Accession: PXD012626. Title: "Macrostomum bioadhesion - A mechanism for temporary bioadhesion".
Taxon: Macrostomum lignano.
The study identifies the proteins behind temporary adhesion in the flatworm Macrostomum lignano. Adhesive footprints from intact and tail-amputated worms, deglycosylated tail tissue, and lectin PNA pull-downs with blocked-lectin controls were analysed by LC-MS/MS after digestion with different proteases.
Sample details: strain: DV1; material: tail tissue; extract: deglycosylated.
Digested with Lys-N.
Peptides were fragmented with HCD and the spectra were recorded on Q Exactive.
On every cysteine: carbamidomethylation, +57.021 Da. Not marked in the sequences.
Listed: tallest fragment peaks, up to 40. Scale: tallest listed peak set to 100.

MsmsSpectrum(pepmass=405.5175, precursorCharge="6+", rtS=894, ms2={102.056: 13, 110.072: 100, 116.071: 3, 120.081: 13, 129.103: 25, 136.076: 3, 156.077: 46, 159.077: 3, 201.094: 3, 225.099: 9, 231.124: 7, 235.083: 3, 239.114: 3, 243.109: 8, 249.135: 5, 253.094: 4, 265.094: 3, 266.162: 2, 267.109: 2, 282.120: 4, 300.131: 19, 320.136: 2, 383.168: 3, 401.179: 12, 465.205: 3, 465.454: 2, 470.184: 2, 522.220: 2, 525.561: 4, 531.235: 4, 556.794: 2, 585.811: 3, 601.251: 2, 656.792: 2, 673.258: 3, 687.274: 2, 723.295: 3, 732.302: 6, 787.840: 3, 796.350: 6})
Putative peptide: KHTDKDGHHDASFDHEAVTGSH
Match confidence: 0.90
Theoretical neutral mass: 2427.0588 Da
Precursor mass error: +1.0 ppm
Source protein: Reticulocalbin-3 (BOX15_Mlig024316g1, A0A267GP25)
Location: 38-59
Organism: Macrostomum lignano
Observed mass: 2427.061 Da
Interpreted peaks: 156.077 -> y1 | 243.109 -> y2 | 300.131 -> y3 | 401.179 -> y4 | 201.094 -> y4++ | 266.162 -> b2 | 796.350 -> b14++ | 531.235 -> b14+++ | 225.099 -> y2-H2O | 282.120 -> y3-H2O | 383.168 -> y4-H2O | 249.135 -> b2-NH3 | 465.205 -> b4-NH3 | 656.792 -> b12-NH3++ | 787.840 -> b14-NH3++ | 159.077 -> int AS | 239.114 -> int HT | 253.094 -> int HD | 267.109 -> int HE | 102.056 -> imm E | 110.072 -> imm H | 120.081 -> imm F